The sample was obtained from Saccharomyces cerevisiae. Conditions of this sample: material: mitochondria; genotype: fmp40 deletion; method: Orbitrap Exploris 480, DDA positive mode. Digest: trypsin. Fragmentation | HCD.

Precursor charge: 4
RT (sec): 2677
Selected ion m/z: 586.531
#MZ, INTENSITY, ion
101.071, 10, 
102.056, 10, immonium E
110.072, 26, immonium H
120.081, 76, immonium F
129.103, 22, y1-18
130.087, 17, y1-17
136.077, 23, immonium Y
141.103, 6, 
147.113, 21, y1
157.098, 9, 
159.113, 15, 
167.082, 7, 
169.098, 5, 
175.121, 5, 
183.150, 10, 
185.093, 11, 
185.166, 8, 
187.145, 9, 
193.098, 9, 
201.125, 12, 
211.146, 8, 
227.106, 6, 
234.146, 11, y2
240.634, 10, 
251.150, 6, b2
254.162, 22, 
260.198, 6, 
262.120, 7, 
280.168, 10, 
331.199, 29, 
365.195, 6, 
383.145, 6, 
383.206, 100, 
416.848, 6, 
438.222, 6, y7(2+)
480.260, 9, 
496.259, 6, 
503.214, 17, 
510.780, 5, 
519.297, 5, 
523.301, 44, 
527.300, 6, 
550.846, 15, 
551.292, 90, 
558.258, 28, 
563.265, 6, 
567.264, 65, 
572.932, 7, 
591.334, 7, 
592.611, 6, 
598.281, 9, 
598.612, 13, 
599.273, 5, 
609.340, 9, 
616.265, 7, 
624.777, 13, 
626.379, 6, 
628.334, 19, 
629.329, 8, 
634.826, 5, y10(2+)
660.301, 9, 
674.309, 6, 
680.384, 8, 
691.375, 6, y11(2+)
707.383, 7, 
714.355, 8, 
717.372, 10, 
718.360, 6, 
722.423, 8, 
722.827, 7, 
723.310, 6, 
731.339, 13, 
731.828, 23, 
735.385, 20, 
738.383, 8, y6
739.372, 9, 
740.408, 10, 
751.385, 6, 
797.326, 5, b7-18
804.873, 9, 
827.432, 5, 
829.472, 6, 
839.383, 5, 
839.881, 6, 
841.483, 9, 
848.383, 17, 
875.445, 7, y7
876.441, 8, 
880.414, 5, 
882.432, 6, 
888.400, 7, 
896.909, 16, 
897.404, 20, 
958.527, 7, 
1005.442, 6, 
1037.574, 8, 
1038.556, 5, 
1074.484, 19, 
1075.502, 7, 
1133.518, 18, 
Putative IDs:
- HLM(+15.99)ENSSM(+15.99)IFFVHYNNLSK, fairly confident
Modified residues: oxidation on M3 and oxidation on M8
Chemical formula: C104H155N27O31S2
Cleavages seen: 7 of 18
Taxon: Saccharomyces cerevisiae
Neutral mass: 2342.095 Da